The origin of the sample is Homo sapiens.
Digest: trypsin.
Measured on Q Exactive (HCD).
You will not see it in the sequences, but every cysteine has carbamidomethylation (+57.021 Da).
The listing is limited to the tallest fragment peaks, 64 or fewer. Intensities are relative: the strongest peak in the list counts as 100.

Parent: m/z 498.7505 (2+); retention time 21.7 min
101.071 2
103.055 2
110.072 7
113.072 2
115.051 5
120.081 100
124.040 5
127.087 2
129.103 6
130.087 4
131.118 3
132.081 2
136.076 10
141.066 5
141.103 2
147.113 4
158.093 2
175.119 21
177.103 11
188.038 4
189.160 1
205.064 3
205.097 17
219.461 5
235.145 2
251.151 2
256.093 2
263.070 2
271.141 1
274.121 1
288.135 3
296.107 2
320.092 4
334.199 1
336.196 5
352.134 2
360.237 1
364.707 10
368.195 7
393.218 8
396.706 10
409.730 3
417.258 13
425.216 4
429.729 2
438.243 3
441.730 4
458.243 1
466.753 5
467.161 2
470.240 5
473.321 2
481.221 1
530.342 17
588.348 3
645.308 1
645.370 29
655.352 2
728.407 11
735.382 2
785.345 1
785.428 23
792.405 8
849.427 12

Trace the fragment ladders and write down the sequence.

Neutral mass 995.486 Da (precursor m/z 498.7505, 2+).

y ions, from the C-terminus, starting at water plus a proton (19.018):
y1 175.119: +156.101 = R
y(n) 417.258: +242.139 = a gap consistent with E + L/I, or K + N
y(n) 530.342: +113.084 = L/I
y(n) 645.370: +115.028 = D
y(n) 792.405: +147.035 = M(+15.99)
y(n) 849.427: +57.022 = G
From the final y ion to the full peptide (MH+): 147.07 = F

b-ion ladder, read starting at the N-terminus, from a single proton (1.007):
b2 205.097: +204.090 = a gap consistent with F + G
b3 352.134: +147.037 = M(+15.99)
b4 467.161: +115.027 = D
Subtract the last b ion from the whole peptide (MH+, less water): 511.32 = an open gap

Reading, N- to C-terminus: FGM[Oxidation]DL<242.139>R (unresolved stretches are given as masses). Mass does not tell L from I, so L stands for either.

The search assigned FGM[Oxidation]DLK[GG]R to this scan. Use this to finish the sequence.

The gap of 242.139 is K[GG], calculated 242.138.
The whole peptide comes to 995.486 Da, against 995.486 measured.

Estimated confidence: near certain, 99%
Labelled peaks: imm. F = 120.081, y1-NH3+ = 158.093, y1+ = 175.119, a2+ = 177.103, int GM[Oxidation] = 205.064, b2+ = 205.097, int M[Oxidation]D = 263.070, b3-CH4SO+ = 288.135, int GM[Oxidation]D = 320.092, b3+ = 352.134, y5-CH4SO++ = 364.707, y6-CH4SO++ = 393.218, y5++ = 396.706, y2+ = 417.258, y6++ = 425.216, parent-CH4SO++ = 466.753, b4+ = 467.161, y3+ = 530.342, y4+ = 645.370, y5-CH4SO+ = 728.407, y6-CH4SO+ = 785.428, y5+ = 792.405, y6+ = 849.427